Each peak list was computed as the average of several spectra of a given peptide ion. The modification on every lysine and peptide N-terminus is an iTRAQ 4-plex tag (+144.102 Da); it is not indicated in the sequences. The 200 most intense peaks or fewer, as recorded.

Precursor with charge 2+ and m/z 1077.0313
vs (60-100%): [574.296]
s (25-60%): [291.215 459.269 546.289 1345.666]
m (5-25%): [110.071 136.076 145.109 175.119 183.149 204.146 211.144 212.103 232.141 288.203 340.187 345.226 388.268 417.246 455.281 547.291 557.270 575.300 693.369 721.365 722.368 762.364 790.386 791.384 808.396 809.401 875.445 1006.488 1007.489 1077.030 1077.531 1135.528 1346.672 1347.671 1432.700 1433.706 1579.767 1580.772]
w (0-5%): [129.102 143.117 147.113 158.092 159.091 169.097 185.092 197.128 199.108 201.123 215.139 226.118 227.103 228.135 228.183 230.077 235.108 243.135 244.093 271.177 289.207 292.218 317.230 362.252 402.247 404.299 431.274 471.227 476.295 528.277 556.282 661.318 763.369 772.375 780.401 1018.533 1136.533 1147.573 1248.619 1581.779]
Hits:
#1 SLNDFSPLEMLTDEEIR (0.99)
Modified residues: only the fixed ones; Elemental formula: C90[13C]3H149N22[15N]O33S; Calculated mass: 2152.0480 Da; Bonds covered: 16 of 16; Order taken from the database: none
Explained peaks:
145.11 intact tag
158.09 y1-NH3
175.12 y1
183.15 int PL-CO
185.09 int SP
197.13 int LT-H2O
204.15 a1
211.14 int PL
215.14 int LT
228.14 int LN
230.08 int ND
232.14 b1
235.11 int FS
243.14 int LE
271.18 y2-NH3
288.20 y2
289.21 y2 13C
317.23 a2
340.19 int PLE
345.23 b2
417.25 y3
431.27 a3
459.27 b3
471.23 int PLEM
528.28 y4-H2O
546.29 y4
547.29 y4 13C
556.28 b4-H2O
557.27 b4-NH3
574.30 b4
575.30 b4 13C
661.32 y5
693.37 a5
721.37 b5
722.37 b5 13C
762.36 y6
763.37 y6 13C
780.40 a6
790.39 y13++
808.40 b6
809.40 b6 13C
875.45 y7
1006.49 y8
1007.49 y8 13C
1018.53 b8
1077.03 p++
1077.53 p++ 13C
1135.53 y9
1136.53 y9 13C
1147.57 b9
1248.62 y10
1345.67 y11
1346.67 y11 13C
1347.67 y11 13C2
1432.70 y12
1433.71 y12 13C
1579.77 y13
1580.77 y13 13C
1581.78 y13 13C2

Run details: The analysed material came from Plasmodium falciparum. Acquired with HCD fragmentation.